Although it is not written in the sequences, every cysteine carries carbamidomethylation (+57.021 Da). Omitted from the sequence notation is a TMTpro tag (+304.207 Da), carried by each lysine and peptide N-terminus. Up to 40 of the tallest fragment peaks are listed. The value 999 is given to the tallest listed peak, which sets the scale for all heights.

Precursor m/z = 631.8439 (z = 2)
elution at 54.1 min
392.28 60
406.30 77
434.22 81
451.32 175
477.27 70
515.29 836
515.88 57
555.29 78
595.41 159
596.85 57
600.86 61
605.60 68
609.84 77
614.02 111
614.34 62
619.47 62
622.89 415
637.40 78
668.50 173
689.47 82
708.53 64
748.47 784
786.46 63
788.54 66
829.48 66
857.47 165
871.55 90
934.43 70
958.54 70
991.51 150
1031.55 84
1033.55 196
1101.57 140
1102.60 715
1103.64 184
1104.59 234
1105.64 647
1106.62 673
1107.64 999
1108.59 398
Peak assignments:
515.29: y4
786.46: y7 +AAE
857.47: y8 +A
406.30: b1 +T
477.27: b2 +A
619.47: b4 +AA
748.47: b5 +E
934.43: b6 +W
991.51: b7 +G
622.89: prec-H2O(2+)
Candidate: TAAAEWGPR
Conf.: near certain
Elemental formula: C50[13C]7H88N14[15N]2O16; Error: -0.6 ppm; Explained intensity: 31%; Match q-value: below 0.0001; Source protein: 3-oxoacyl-[acyl-carrier protein] reductase (KY5_0938c, A0A291Q384); Position in protein: 180-188; Taxon: Streptomyces formicae; Neutral mass: 1261.673 Da

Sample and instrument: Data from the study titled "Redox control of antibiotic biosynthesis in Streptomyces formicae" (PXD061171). Organism(s): Streptomyces formicae. The sample: material: whole-cell biomass; medium: SFM agar; time: 5 days growth. Enzyme used for proteolysis: trypsin. The measurements used Orbitrap Eclipse as the mass spectrometer and CID for fragmentation. Fragment m/z values are accurate only to about 0.5.